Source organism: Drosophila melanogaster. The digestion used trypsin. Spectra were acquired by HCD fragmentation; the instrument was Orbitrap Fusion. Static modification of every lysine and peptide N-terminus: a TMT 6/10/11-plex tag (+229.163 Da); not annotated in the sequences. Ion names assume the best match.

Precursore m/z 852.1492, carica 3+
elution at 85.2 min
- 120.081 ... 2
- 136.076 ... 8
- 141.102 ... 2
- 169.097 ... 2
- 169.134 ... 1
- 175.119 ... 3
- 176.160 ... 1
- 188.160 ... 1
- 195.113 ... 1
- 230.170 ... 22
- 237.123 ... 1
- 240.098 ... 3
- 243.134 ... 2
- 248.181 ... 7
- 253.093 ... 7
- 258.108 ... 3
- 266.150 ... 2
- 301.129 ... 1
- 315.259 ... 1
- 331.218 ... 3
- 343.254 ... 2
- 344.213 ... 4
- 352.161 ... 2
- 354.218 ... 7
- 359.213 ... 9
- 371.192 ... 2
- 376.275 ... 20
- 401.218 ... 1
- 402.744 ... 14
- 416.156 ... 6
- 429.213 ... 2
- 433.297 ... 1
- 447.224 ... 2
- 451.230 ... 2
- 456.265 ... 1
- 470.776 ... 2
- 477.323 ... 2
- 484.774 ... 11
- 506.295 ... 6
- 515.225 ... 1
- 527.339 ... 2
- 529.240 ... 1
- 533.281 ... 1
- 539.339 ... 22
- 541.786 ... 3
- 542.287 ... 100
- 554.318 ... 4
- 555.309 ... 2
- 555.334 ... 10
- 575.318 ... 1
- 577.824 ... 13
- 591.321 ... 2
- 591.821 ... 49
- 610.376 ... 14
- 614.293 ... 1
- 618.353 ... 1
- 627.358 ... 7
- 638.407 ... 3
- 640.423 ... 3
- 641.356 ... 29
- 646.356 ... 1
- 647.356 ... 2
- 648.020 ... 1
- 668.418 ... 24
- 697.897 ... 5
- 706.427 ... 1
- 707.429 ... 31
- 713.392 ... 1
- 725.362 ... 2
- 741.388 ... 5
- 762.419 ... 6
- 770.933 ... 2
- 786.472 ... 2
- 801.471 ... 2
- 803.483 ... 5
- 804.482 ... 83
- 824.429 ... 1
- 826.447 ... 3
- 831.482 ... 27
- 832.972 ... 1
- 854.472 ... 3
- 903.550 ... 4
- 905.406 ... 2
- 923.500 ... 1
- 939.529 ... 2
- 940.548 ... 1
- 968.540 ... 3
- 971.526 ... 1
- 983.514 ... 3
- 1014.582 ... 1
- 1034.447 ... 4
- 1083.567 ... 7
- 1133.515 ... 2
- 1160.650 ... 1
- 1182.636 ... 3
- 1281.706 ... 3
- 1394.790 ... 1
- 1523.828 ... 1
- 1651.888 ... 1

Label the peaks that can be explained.
y1 = 376.28; y2 = 539.34; y3 = 610.38; y4 = 707.43; y4++ = 354.22; y5 = 804.48; y5++ = 402.74; y6 = 903.55; y8 = 1160.65; b1 = 359.21; b2 = 456.27; b3 = 555.33; b4 = 668.42; b5 = 831.48; b6 = 968.54; b6++ = 484.77; b7 = 1083.57; b7++ = 542.29; b8 = 1182.64; b8++ = 591.82; b9 = 1281.71; b9++ = 641.36; b10 = 1394.79; b10++ = 697.90; b11 = 1523.83; b11++ = 762.42; b12 = 1651.89; b12++ = 826.45; y7-NH3 = 1014.58; b7-H2O++ = 533.28; a1 = 331.22; a3 = 527.34; a4 = 640.42; a5 = 803.48; a6 = 940.55; int(PA-CO) = 141.10; int(PA) = 169.10; int(PP) = 195.11; int(EQ-H2O) = 240.10; int(LE) = 243.13; int(HD) = 253.09; int(EQ) = 258.11; int(PPA) = 266.15; int(YH) = 301.13; int(HDV) = 352.16; int(LEQ) = 371.19; int(YHD) = 416.16; int(PPAY) = 429.21; int(HDVV) = 451.23; int(YHDV) = 515.23; int(IYHD) = 529.24; int(PVIYHD) = 725.36; imm Y = 136.08; whole tag = 230.17

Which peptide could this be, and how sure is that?
EPVIYHDVVLEQVPPAYK
Match confidence: high, 99%
Other possibilities: none in contention

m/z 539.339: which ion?
Identity of m/z 539.339: y2 - the last 2 residues (YK), charge 1+.

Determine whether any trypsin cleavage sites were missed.
None present.